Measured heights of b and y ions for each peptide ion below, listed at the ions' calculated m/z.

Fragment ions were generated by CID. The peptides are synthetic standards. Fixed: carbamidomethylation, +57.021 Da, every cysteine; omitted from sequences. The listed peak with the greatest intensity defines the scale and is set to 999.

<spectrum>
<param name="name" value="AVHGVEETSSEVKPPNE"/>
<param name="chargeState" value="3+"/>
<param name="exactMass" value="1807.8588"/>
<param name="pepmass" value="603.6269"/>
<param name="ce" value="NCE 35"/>
<mz>183.1002 262.1034 292.6556 297.1557 308.1717 342.1898 359.1561 406.7111 412.2009 450.2271 456.2089 464.2616 493.7431 499.2329 544.2669 563.7542 584.3038 593.3042 613.2884 673.3095 677.3359 683.3723 722.3468 725.8622 774.3887 812.4149 823.3945 831.4101 869.4182 899.4469 910.4265 986.4789 997.4585 1087.5266 1126.5011 1225.5696 1353.6644</mz>
<h>1 5 2 2 7 31 9 30 39 171 303 17 67 147 28 999 518 22 158 12 259 604 41 22 50 152 60 208 4 109 95 18 34 2 53 36 1</h>
<assignment>"b4++" "y2" "y5++" "b6++" "b3" "y6++" "y3" "y7++" "b8++" "y8++" "y4" "b5" "y9++" "b10++" "y10++" "b11++" "y5" "b6" "b12++" "y12++" "b13++" "y6" "b7" "b14++" "b15++" "y7" "b8" "b16++" "y16++" "y8" "b9" "y9" "b10" "y10" "b11" "b12" "b13"</assignment>
</spectrum>

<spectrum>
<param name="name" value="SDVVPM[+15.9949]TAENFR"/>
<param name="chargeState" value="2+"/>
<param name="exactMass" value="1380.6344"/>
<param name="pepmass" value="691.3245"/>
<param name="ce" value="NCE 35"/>
<mz>203.0663 302.1347 322.1874 369.1825 401.2031 436.2303 442.7002 491.2266 498.2558 540.7607 565.2729 590.2950 636.3100 645.2913 737.3577 746.3389 817.3760 884.3931 946.4186 981.4459 1060.4615 1080.5143 1179.5826 1207.5299</mz>
<h>3 199 8 1 236 18 2 590 4 100 26 28 21 13 25 14 18 10 13 999 13 37 2 11</h>
<assignment>"b2" "b3" "y2" "y6++" "b4" "y3" "y7++" "y8++" "b5" "y9++" "y4" "y10++" "y5" "b6" "y6" "b7" "b8" "y7" "b9" "y8" "b10" "y9" "y10" "b11"</assignment>
</spectrum>

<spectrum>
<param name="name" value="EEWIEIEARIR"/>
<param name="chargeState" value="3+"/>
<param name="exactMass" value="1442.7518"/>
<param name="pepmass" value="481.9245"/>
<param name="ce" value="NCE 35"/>
<mz>175.1190 222.6557 258.1743 259.0925 288.2030 322.6956 379.2376 443.7589 444.3041 500.3009 515.3412 558.2559 578.7853 593.3406 644.3839 687.2985 757.4679 800.3825 929.4251 1000.4622</mz>
<h>6 3 12 12 2 75 165 999 999 183 2 2 1 217 1 2 1 1 1 1</h>
<assignment>"y1" "y3++" "y4++" "b2" "y2" "y5++" "y6++" "y7++" "y3" "y8++" "y4" "b4" "b9++" "y9++" "y5" "b5" "y6" "b6" "b7" "b8"</assignment>
</spectrum>

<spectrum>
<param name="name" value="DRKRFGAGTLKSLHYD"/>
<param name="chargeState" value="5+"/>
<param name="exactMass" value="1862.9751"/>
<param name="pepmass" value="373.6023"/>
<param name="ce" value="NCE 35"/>
<mz>134.0448 134.0816 186.1153 235.1381 254.1453 254.7975 272.1353 274.1292 277.8243 292.4922 296.8315 297.1081 317.6452 326.1748 330.5140 345.1819 352.2036 368.2087 368.8610 380.7143 381.6927 400.2303 410.9070 416.2328 434.1670 436.8909 438.2347 439.9177 444.7436 477.6124 488.7585 495.2674 517.2693 523.2987 531.6230 547.2511 551.8094 552.7878 556.3314 581.2986 583.6567 615.8569 634.2831 659.3729 703.3998 732.8834 760.4213 762.3781 875.4622 888.4799</mz>
<h>148 148 17 41 26 24 60 22 130 28 555 555 315 346 151 206 192 13 1 36 410 32 119 181 680 33 999 67 368 370 188 412 773 698 22 106 610 116 2 11 7 79 369 4 2 1 1 20 2 1</h>
<assignment>"y1" "b3+++" "b4+++" "b5+++" "b6+++" "y6+++" "b2" "y4++" "b7+++" "y7+++" "b8+++" "y2" "y5++" "y8+++" "b9+++" "y9+++" "b5++" "b10+++" "y10+++" "b6++" "y6++" "b3" "b11+++" "b7++" "y3" "y12+++" "y7++" "b12+++" "b8++" "b13+++" "y8++" "b9++" "y9++" "b14+++" "y14+++" "y4" "b10++" "y10++" "b4" "y11++" "y15+++" "b11++" "y5" "b12++" "b5" "y13++" "b6" "y6" "y7" "b8"</assignment>
</spectrum>

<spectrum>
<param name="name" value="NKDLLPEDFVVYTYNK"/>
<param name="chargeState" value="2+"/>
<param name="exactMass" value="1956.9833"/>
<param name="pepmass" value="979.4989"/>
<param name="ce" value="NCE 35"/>
<mz>358.1721 424.2191 463.2349 471.2562 517.2713 525.2667 536.7691 584.3402 586.3033 639.3060 681.3930 687.8325 688.3301 717.3692 744.3745 767.8930 787.3985 810.4356 849.4247 886.4669 906.4462 922.4775 925.4625 1033.5353 1072.5310 1148.5623 1171.5994 1270.6677 1277.6049 1374.6576 1433.7311 1487.7417 1534.7788 1600.8257 1697.8422 1715.8527 1811.8850</mz>
<h>31 22 6 54 1 38 1 256 6 1 5 7 85 2 1 2 57 18 2 21 4 26 46 75 12 30 39 72 14 999 42 109 15 40 12 50 4</h>
<assignment>"b3" "y3" "b8++" "b4" "y8++" "y4" "b9++" "b5" "b10++" "y10++" "b6" "y11++" "y5" "b12++" "y12++" "b13++" "y6" "b7" "b14++" "y7" "b15++" "y15++" "b8" "y8" "b9" "y9" "b10" "b11" "y10" "y11" "b12" "y12" "b13" "y13" "b14" "y14" "b15"</assignment>
</spectrum>

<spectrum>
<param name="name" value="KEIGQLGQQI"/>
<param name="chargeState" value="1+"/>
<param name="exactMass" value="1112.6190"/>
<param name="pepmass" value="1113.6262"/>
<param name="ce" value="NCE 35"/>
<mz>371.2289 388.2191 428.2504 445.2405 556.3090 558.3246 669.3930 686.3832 726.4145 743.4046 854.4730 856.4887 982.5316 985.5313</mz>
<h>56 13 70 42 181 125 506 36 280 217 673 242 999 100</h>
<assignment>"b3" "y3" "b4" "y4" "b5" "y5" "b6" "y6" "b7" "y7" "b8" "y8" "b9" "y9"</assignment>
</spectrum>

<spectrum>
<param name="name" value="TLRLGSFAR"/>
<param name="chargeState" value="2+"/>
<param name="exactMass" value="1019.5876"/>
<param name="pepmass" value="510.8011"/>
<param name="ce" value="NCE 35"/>
<mz>175.1190 215.1390 246.1561 269.1426 271.1765 371.2401 388.2267 393.2245 403.7352 423.7452 460.2773 480.2565 484.3242 537.2780 541.3456 628.3777 650.3621 775.4461 806.4631 846.4832 919.5472</mz>
<h>322 156 45 5 7 330 26 64 228 28 118 316 227 597 50 90 999 321 19 743 2</h>
<assignment>"y1" "b2" "y2" "y5++" "b5++" "b3" "b7++" "y3" "y7++" "b8++" "y8++" "y4" "b4" "y5" "b5" "b6" "y6" "b7" "y7" "b8" "y8"</assignment>
</spectrum>

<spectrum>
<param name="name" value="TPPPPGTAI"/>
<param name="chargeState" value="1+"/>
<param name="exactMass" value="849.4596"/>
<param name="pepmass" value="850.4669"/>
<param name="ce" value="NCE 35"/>
<mz>296.1605 304.1867 361.2082 393.2133 458.2609 490.2660 547.2875 555.3137 648.3351 652.3665 719.3723 749.4192</mz>
<h>3 1 1 3 49 1 6 144 19 999 39 58</h>
<assignment>"b3" "y3" "y4" "b4" "y5" "b5" "b6" "y6" "b7" "y7" "b8" "y8"</assignment>
</spectrum>

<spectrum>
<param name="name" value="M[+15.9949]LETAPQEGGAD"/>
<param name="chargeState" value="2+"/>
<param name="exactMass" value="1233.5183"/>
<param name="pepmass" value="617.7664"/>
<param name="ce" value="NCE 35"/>
<mz>205.0819 261.1267 262.1034 319.1248 390.1693 448.1674 491.2170 562.2542 576.2260 659.3069 673.2787 744.3159 787.3655 845.3635 916.4081 973.4295 974.4061 1030.4509 1087.4902 1101.4882</mz>
<h>13 20 42 46 64 65 54 672 47 25 999 65 107 70 65 68 14 55 2 11</h>
<assignment>"y2" "b2" "y3" "y4" "b3" "y5" "b4" "b5" "y6" "b6" "y7" "y8" "b7" "y9" "b8" "b9" "y10" "b10" "y11" "b11"</assignment>
</spectrum>

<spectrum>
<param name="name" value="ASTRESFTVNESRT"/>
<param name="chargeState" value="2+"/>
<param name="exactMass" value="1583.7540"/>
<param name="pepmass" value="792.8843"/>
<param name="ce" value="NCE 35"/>
<mz>276.1666 363.1987 390.1878 416.2252 440.7116 477.2380 490.2458 492.2412 520.7540 545.2678 547.2673 585.2753 606.2842 611.7886 632.2998 655.3046 663.3259 705.3526 713.8497 733.3552 757.3657 779.3682 806.4003 880.4159 953.4687 979.4843 1040.5007 1093.5272 1169.5433 1222.5698 1309.6019</mz>
<h>6 524 3 98 3 4 8 64 10 125 12 8 367 40 77 59 42 171 118 999 118 145 167 93 151 306 354 191 299 916 81</h>
<assignment>"y2" "y3" "b7++" "b4" "b8++" "y8++" "b9++" "y4" "y9++" "b5" "b10++" "y10++" "y5" "b11++" "b6" "b12++" "y11++" "y6" "y12++" "b13++" "y13++" "b7" "y7" "b8" "y8" "b9" "y9" "b10" "y10" "b11" "b12"</assignment>
</spectrum>